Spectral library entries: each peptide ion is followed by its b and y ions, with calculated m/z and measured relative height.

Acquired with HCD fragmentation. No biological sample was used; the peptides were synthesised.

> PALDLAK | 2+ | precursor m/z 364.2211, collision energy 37
147.113|100.0 (y1+)
169.097|77.7 (b2+)
218.150|85.5 (y2+)
282.181|22.8 (b3+)
331.234|33.6 (y3+)
397.208|60.4 (b4+)
446.261|22.4 (y4+)
559.345|12.3 (y5+)
630.382|22.6 (y6+)

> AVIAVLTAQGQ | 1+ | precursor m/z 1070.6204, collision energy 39
147.076|6.1 (y1+)
171.113|31.9 (b2+)
204.098|4.4 (y2+)
284.197|100.0 (b3+)
332.156|1.9 (y3+)
355.234|84.2 (b4+)
403.194|0.6 (y4+)
454.302|12.1 (b5+)
504.241|0.2 (y5+)
567.386|0.7 (b6+)
668.434|0.2 (b7+)

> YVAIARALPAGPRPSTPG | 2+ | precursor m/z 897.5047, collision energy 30
173.092|51.0 (y2+)
263.139|22.7 (b2+)
334.176|44.4 (b3+)
668.896|100.0 (b13++)
674.378|22.7 (y14++)
674.398|22.7 (b6+)
711.378|17.2 (y7+)
745.436|13.0 (b7+)
811.462|41.4 (b16++)
858.520|51.2 (b8+)
936.490|93.9 (y10+)
1026.609|16.8 (b10+)
1049.574|21.7 (y11+)
1120.611|43.2 (y12+)

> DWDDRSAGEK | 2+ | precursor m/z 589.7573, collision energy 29
147.113|38.3 (y1+)
276.155|5.3 (y2+)
302.114|19.9 (b2+)
324.177|4.5 (y6++)
333.177|11.7 (y3+)
381.691|34.4 (y7++)
404.214|3.6 (y4+)
417.140|5.1 (b3+)
439.204|12.4 (y8++)
532.167|3.9 (b4+)
532.244|100.0 (y9++)
647.347|14.3 (y6+)
688.269|2.0 (b5+)
762.374|15.6 (y7+)
775.301|3.5 (b6+)
846.338|9.4 (b7+)
877.401|36.1 (y8+)
903.359|14.1 (b8+)
1032.402|48.7 (b9+)

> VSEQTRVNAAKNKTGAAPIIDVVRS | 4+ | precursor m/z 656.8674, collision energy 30
106.050|8.1 (y1+)
187.108|25.3 (b2+)
262.151|3.3 (y2+)
316.150|2.5 (b3+)
344.703|8.0 (y6++)
361.219|12.1 (y3+)
444.209|2.3 (b4+)
449.771|72.1 (y8++)
460.288|33.9 (y4+)
485.290|4.2 (y9++)
493.257|4.0 (b9++)
575.315|100.0 (y5+)
576.311|42.1 (b17+++)
592.823|2.7 (b11++)
608.662|38.6 (b18+++)
646.357|31.4 (b19+++)
684.052|7.5 (b20+++)
688.399|99.2 (y6+)
701.358|3.1 (b6+)
720.912|5.2 (y14++)
722.394|10.6 (b21+++)
727.754|3.4 (y21+++)
755.417|6.7 (b22+++)
770.440|10.1 (y22+++)
784.960|5.7 (y15++)
800.426|3.4 (b7+)
801.483|24.7 (y7+)
813.454|24.0 (y23+++)
828.445|10.2 (b16++)
842.465|40.7 (y24+++)
863.963|81.3 (b17++)
898.536|46.9 (y8+)
914.469|4.4 (b8+)
969.032|29.5 (b19++)
985.506|4.6 (b9+)
1056.543|6.3 (b10+)
1097.631|4.9 (y11+)
1198.679|3.3 (y12+)

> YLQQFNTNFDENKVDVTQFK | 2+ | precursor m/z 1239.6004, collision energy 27
294.181|33.6 (y2+)
405.213|24.2 (b3+)
422.240|40.8 (y3+)
523.287|63.0 (y4+)
533.272|39.2 (b4+)
622.356|82.6 (y5+)
680.340|36.1 (b5+)
737.383|70.5 (y6+)
836.451|29.2 (y7+)
973.468|21.6 (y16++)
1028.984|26.1 (b17++)
1037.497|39.9 (y17++)
1093.013|93.6 (b18++)
1101.527|95.7 (y18++)
1158.069|42.4 (y19++)
1166.548|26.4 (b19++)
1207.632|100.0 (y10+)
1271.569|21.8 (b10+)
1583.770|40.1 (y13+)
1684.818|31.1 (y14+)
1741.818|39.8 (b14+)
1798.861|29.3 (y15+)
1856.845|30.0 (b15+)
1955.913|30.0 (b16+)

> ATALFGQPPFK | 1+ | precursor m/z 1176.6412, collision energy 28
357.213|2.5 (b4+)
391.234|3.1 (y3+)
488.287|100.0 (y4+)
504.282|3.3 (b5+)
616.345|1.9 (y5+)
673.367|6.9 (y6+)
689.362|3.0 (b7+)
786.414|3.3 (b8+)
820.435|4.9 (y7+)
933.519|2.5 (y8+)
1004.556|1.6 (y9+)

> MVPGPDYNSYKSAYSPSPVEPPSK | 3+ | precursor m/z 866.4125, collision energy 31
147.113|4.1 (y1+)
231.116|6.6 (b2+)
234.145|2.5 (y2+)
331.198|9.4 (y3+)
377.211|9.8 (y7++)
428.250|100.0 (y4+)
469.253|9.4 (y9++)
557.293|8.4 (y5+)
737.383|2.8 (y14++)
753.414|22.5 (y7+)
840.446|8.3 (y8+)
862.430|3.5 (y16++)
919.452|3.1 (y17++)
937.499|25.6 (y9+)
1024.531|16.5 (y10+)
1135.534|3.1 (y21++)
1184.061|4.2 (y22++)
1187.594|9.2 (y11+)
1258.631|4.3 (y12+)
1345.663|8.2 (y13+)

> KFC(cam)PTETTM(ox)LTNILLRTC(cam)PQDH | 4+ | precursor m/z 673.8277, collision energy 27
156.077|97.1 (y1+)
271.104|9.7 (y2+)
276.171|3.4 (b2+)
436.201|21.9 (b3+)
457.201|4.2 (y7++)
496.215|20.4 (y4+)
513.743|8.4 (y8++)
556.741|6.5 (b9++)
570.285|29.5 (y9++)
576.624|9.6 (y14+++)
610.306|15.0 (y15+++)
626.827|20.6 (y10++)
634.302|7.4 (b5+)
663.807|8.2 (b11++)
683.848|68.6 (y11++)
734.372|100.0 (y12++)
753.037|8.8 (y19+++)
763.344|22.8 (b6+)
790.914|74.3 (y13++)
855.403|18.3 (y21+++)
864.432|56.8 (y14++)
914.956|12.2 (y15++)
965.440|17.3 (b8+)
1112.475|10.8 (b9+)

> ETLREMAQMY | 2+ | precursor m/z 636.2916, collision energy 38
182.081|66.9 (y1+)
231.098|3.6 (b2+)
313.122|20.3 (y2+)
380.687|1.0 (b6++)
416.205|1.0 (b7++)
500.283|12.1 (b4+)
629.325|18.8 (b5+)
760.366|25.5 (b6+)
831.403|63.1 (b7+)
928.402|2.6 (y7+)
959.461|100.0 (b8+)
1041.486|2.5 (y8+)
1090.502|6.8 (b9+)
1142.533|1.1 (y9+)